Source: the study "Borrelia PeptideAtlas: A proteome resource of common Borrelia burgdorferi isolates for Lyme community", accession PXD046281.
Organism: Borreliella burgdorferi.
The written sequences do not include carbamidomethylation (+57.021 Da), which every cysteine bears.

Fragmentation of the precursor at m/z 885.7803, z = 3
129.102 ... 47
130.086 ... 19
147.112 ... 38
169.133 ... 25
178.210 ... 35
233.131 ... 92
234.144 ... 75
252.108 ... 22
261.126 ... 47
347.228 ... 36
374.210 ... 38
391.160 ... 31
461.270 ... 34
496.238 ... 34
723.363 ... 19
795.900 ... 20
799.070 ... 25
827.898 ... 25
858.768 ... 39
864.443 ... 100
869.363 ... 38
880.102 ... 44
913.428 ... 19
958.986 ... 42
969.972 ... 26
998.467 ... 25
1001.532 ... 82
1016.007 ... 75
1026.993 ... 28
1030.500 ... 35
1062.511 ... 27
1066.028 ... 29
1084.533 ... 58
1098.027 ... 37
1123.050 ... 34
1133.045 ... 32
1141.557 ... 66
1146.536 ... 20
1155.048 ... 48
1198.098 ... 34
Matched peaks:
864.443,p-CH4SO^3
233.131,a2
1001.532,y10
234.144,y2
1016.007,y20^2
1141.557,y22^2
1084.533,y21^2
1155.048,b22^2
261.126,b2
129.102,y1-H2O
880.102,p-NH3^3
958.986,y19^2
147.112,y1
374.210,b3
1098.027,b21^2
347.228,y3
461.270,y4
1198.098,y23^2
1133.045,y22-NH3^2
1026.993,b19^2
1062.511,b20^2
969.972,b18^2
998.467,b9
799.070,y23^3
827.898,b15^2
252.108,int(NH)
1146.536,b22-NH3^2
913.428,b17^2
130.086,y1-NH3
Best match: M[Oxidation]IINHNTSAINASRN[Deamidated]NGINAANLSK, 75%; M[Oxidation]IINHNTSAINASRNN[Deamidated]GINAANLSK, 10%; M[Oxidation]IINHNTSAIN[Deamidated]ASRNNGINAANLSK, 10%
The peaks do not settle the modification site.
Neutral mass: 2654.319 Da